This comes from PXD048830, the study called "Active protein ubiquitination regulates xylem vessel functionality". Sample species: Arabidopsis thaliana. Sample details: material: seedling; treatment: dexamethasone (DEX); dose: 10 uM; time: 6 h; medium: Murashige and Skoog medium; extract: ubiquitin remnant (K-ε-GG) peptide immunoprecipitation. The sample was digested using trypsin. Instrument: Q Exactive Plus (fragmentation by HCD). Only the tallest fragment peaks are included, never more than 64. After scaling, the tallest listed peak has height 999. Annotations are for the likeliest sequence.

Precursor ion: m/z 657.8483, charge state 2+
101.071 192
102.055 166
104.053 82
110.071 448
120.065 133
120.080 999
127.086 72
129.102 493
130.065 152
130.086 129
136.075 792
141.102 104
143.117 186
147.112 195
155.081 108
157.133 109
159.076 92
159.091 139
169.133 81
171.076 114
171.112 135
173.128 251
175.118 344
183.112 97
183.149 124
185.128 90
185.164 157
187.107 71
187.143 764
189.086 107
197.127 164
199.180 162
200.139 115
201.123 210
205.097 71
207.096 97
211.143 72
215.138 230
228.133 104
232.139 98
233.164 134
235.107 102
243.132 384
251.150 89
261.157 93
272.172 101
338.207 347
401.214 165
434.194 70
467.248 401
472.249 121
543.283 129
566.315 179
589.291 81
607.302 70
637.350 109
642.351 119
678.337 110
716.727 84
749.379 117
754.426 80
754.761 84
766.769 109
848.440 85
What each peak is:
- imm(Q), 101.071
- y(1)-H2O, 102.055
- y(1), 120.065
- y(2)-H2O, 189.086
- a(2), 197.127
- y(2), 207.096
- b(3), 338.207
- b(4), 467.248
- b(5), 566.315
- y(5)-H2O, 589.291
- y(5), 607.302
- b(6), 637.350
- y(6), 678.337
- y(7), 749.379
- y(8), 848.440
Sequence: (pyro)-QLLEVAASK(gg)AST 99%
Mods: cyclisation to pyroglutamate on the N-terminus and a diglycine remnant of ubiquitin on K9
Molecular formula: C56H95N15O21
Calculated monoisotopic mass: 1313.6827 Da
Matched intensity: 20%
Organism: Arabidopsis thaliana
Neutral mass: 1313.682 Da